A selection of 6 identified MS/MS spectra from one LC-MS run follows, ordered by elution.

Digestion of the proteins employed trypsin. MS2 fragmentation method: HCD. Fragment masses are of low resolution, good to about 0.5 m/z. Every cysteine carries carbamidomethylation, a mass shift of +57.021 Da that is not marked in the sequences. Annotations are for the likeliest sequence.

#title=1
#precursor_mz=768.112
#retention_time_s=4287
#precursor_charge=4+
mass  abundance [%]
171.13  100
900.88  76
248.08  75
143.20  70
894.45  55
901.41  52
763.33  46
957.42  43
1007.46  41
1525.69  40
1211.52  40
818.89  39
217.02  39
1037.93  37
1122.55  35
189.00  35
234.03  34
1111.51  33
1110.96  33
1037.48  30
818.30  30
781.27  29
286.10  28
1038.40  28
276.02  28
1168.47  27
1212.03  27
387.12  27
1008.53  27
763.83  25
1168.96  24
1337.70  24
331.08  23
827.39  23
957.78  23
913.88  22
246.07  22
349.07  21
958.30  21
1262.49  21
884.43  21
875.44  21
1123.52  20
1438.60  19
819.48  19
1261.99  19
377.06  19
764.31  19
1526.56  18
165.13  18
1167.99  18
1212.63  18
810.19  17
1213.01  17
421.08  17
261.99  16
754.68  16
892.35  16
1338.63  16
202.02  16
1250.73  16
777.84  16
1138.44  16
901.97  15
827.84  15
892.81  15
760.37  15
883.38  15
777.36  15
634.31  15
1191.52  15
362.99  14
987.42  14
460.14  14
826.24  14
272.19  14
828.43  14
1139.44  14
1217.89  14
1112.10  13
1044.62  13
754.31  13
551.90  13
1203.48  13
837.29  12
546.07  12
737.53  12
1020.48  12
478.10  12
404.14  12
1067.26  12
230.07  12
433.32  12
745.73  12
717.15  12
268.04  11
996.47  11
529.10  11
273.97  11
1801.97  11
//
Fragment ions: 143.20 (a2); 171.13 (b2); 230.07 (y2-18); 248.08 (y2); 272.19 (b3); 362.99 (y3); 387.12 (b4); 460.14 (y4-18); 478.10 (y4); 529.10 (b5-18); 634.31 (y5); 717.15 (b7-18); 763.33 (y13^2+); 781.27 (y6); 827.39 (y14^2+); 894.45 (y7); 900.88 (y15^2+); 957.42 (y16^2+); 996.47 (b9); 1007.46 (y8); 1008.53 (y8 13C); 1037.93 (y17^2+); 1111.51 (y18^2+); 1122.55 (y9); 1123.52 (y9 13C); 1138.44 (b10-18); 1139.44 (b10-18 13C); 1168.47 (y19^2+); 1211.52 (y20^2+); 1250.73 (y10); 1261.99 (y21^2+); 1337.70 (y11); 1338.63 (y11 13C); 1438.60 (y12); 1525.69 (y13); 1526.56 (y13 13C)
Top hit: AVTDCTSNFCLFQSTSKDLLFRDDTK
ID confidence: 0.99
Not ruled out: none

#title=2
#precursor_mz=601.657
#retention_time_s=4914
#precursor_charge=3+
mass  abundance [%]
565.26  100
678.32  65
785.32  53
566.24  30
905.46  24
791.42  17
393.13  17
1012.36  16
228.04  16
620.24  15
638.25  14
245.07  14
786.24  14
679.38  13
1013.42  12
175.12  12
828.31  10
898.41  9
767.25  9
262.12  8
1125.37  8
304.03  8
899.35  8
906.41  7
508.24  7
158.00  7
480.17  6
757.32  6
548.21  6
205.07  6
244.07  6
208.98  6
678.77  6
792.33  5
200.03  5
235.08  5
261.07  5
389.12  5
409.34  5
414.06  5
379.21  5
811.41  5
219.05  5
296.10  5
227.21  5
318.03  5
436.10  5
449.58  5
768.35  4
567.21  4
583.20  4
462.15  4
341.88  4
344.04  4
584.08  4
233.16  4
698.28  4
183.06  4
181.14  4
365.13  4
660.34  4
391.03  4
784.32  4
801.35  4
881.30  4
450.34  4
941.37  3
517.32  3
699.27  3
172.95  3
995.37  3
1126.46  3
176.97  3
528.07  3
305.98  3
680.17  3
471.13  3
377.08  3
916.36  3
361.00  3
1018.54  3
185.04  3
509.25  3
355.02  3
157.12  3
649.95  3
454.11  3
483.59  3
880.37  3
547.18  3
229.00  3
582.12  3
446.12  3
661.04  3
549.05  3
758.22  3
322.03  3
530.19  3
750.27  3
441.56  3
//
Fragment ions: 175.12 (y1); 185.04 (b2); 244.07 (y2-18); 245.07 (y2-17); 262.12 (y2); 322.03 (b3); 393.13 (b4 or b8^2+); 462.15 (b5-18); 480.17 (b5); 508.24 (y4); 509.25 (y4 13C); 565.26 (y5); 566.24 (y5 13C); 620.24 (b7-18 or b12^2+); 638.25 (b7); 660.34 (y6-18); 678.32 (y6); 767.25 (b8-18); 768.35 (b8-18 13C); 785.32 (b8); 786.24 (b8 13C); 791.42 (y7); 792.33 (y7 13C); 898.41 (b9); 905.46 (y8); 906.41 (y8 13C); 1012.36 (b10); 1013.42 (b10 13C); 1018.54 (y9)
Top hit: SPHASSAFLNLIGFVSR
ID confidence: 0.99
Not ruled out: none

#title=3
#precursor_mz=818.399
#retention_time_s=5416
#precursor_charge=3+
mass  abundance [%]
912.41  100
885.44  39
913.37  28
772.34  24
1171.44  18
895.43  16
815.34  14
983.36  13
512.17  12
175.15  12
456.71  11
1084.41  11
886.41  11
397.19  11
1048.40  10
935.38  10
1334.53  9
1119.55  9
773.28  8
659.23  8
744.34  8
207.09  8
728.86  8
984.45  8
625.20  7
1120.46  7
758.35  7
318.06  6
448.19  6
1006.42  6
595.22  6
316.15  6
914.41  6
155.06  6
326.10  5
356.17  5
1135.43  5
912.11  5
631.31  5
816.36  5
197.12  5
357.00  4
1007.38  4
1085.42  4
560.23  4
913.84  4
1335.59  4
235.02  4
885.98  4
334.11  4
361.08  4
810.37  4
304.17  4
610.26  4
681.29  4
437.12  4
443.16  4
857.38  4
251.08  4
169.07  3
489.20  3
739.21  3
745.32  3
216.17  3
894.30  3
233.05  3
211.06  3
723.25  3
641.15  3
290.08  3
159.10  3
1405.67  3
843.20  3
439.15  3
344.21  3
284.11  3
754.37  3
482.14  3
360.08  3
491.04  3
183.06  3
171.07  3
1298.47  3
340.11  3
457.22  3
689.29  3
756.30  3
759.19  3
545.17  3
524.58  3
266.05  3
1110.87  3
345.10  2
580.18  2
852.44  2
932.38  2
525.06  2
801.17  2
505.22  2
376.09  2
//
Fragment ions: 159.10 (immonium W); 175.15 (y1); 183.06 (a2); 211.06 (b2); 361.08 (y2); 439.15 (b4); 448.19 (y3); 456.71 (y7^2+); 560.23 (b10^2+); 595.22 (y4); 625.20 (b6); 659.23 (y11-17^2+ or y11-18^2+); 744.34 (a7); 758.35 (y5); 759.19 (y5 13C); 772.34 (b7); 773.28 (b7 13C); 815.34 (y6); 816.36 (y6 13C); 885.44 (b8); 895.43 (y7-17); 912.41 (y7); 913.37 (y7 13C); 983.36 (y8); 984.45 (y8 13C); 1048.40 (b9); 1084.41 (y9); 1085.42 (y9 13C); 1119.55 (b10); 1120.46 (b10 13C); 1171.44 (y10); 1334.53 (y11); 1335.59 (y11 13C); 1405.67 (y12)
Top hit: IPVEADFLYAYSTAPGYFSWR
ID confidence: 0.99
Not ruled out: none

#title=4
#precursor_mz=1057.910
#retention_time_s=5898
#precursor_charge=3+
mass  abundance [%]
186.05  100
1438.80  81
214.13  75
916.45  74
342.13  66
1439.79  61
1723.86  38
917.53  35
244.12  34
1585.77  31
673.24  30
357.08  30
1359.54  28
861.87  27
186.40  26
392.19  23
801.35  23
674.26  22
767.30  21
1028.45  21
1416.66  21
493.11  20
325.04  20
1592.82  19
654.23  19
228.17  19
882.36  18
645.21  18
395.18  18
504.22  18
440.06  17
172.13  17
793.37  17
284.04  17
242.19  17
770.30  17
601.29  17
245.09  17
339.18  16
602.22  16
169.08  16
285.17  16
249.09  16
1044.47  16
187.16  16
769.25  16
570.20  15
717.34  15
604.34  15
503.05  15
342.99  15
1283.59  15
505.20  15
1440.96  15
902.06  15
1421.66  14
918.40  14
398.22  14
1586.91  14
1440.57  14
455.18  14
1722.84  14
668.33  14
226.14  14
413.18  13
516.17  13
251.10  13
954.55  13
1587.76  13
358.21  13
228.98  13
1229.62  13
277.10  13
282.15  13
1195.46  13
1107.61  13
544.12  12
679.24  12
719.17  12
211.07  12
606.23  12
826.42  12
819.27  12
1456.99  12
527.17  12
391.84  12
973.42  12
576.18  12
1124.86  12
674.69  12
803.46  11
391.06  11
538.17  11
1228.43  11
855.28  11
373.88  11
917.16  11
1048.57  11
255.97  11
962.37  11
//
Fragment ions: 186.05 (a2); 214.13 (b2); 226.14 (y2-18); 244.12 (y2); 342.13 (b3); 391.06 (y3); 455.18 (b4); 504.22 (y4); 570.20 (b5); 793.37 (y14^2+); 801.35 (y7-18); 819.27 (y7); 861.87 (y15^2+); 916.45 (y8); 1044.47 (y9); 1359.54 (y23^2+); 1438.80 (y13); 1439.79 (y13 13C); 1585.77 (y14); 1586.91 (y14 13C); 1722.84 (y15)
Top hit: NVQLDYVDLYIIHFPLALKPGEELFPK
ID confidence: 0.99
Not ruled out: none

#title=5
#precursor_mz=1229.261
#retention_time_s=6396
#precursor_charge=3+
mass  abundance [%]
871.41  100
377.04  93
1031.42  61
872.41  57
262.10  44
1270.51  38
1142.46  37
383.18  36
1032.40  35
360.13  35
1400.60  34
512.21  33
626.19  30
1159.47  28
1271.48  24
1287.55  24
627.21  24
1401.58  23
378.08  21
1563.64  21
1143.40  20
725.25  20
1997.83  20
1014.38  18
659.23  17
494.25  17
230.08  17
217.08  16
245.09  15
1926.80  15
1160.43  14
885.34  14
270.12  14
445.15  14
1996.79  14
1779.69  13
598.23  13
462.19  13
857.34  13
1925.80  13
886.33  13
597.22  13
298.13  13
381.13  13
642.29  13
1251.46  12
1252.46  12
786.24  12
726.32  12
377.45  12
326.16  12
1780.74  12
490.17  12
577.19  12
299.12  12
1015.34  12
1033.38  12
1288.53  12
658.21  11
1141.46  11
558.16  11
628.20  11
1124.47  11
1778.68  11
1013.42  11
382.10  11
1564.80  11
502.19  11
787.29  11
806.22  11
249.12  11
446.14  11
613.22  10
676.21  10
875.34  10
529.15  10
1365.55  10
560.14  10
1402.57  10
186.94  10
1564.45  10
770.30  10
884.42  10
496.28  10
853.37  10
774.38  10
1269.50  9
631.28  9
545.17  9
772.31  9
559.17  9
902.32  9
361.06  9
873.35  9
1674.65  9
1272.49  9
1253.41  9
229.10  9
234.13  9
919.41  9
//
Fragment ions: 229.10 (y2-17); 234.13 (a2); 262.10 (b2); 360.13 (b3-17); 361.06 (b3-17 13C); 377.04 (b3); 383.18 (y3); 462.19 (a4); 490.17 (b4); 494.25 (y4-18); 512.21 (y4); 529.15 (b5-18); 627.21 (y5); 628.20 (y5 13C); 658.21 (b6-18); 659.23 (b6-17); 676.21 (b6); 774.38 (y6); 853.37 (y7-18); 871.41 (y7); 872.41 (y7 13C); 902.32 (b8-17); 919.41 (b8); 1013.42 (y8-18); 1014.38 (y8-17); 1015.34 (y8-17 13C); 1031.42 (y8); 1032.40 (y8 13C); 1141.46 (y9-18); 1142.46 (y29^3+ or y9-17); 1159.47 (y9); 1160.43 (y9 13C); 1251.46 (b11); 1252.46 (b11 13C); 1269.50 (y10-18); 1270.51 (y10-17); 1271.48 (y10-17 13C); 1287.55 (y10); 1288.53 (y10 13C); 1400.60 (y11); 1401.58 (y11 13C); 1563.64 (y12); 1564.45 (y12 13C); 1674.65 (y13-17); 1778.68 (y14); 1779.69 (y14 13C); 1925.80 (y15); 1926.80 (y15 13C); 1996.79 (y16); 1997.83 (y16 13C)
Top hit: FNDLGEENFQGLVLIAFSQYLQQCPFDEHVK
ID confidence: 0.99
Not ruled out: none

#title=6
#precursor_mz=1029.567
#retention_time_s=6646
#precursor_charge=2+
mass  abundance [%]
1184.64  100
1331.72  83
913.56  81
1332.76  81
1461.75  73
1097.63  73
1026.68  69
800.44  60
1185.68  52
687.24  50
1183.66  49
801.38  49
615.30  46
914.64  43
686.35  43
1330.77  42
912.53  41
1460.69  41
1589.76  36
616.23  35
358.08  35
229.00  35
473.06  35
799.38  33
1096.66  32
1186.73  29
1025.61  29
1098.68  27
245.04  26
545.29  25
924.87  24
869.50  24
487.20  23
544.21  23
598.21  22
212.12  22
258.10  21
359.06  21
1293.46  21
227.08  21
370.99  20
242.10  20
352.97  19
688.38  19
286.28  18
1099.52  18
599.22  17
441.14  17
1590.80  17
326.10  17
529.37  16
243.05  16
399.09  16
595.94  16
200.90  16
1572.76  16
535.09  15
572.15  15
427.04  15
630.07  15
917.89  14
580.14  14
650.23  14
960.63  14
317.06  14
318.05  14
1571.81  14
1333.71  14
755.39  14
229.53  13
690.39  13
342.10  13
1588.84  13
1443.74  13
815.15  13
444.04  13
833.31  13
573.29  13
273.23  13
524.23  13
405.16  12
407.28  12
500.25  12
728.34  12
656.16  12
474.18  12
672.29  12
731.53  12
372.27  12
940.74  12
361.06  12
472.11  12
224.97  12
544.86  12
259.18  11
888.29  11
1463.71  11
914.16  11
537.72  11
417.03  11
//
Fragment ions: 229.00 (b2); 358.08 (b3); 473.06 (y4); 474.18 (y4 13C); 544.21 (y5); 599.22 (b5); 615.30 (y6); 686.35 (y7); 728.34 (b6); 799.38 (y8); 912.53 (y9); 1025.61 (y10); 1096.66 (y11); 1183.66 (y12); 1330.77 (y13); 1443.74 (b13)
Top hit: LDELQEFSAIILAAAGLQR
ID confidence: 0.99
Not ruled out: none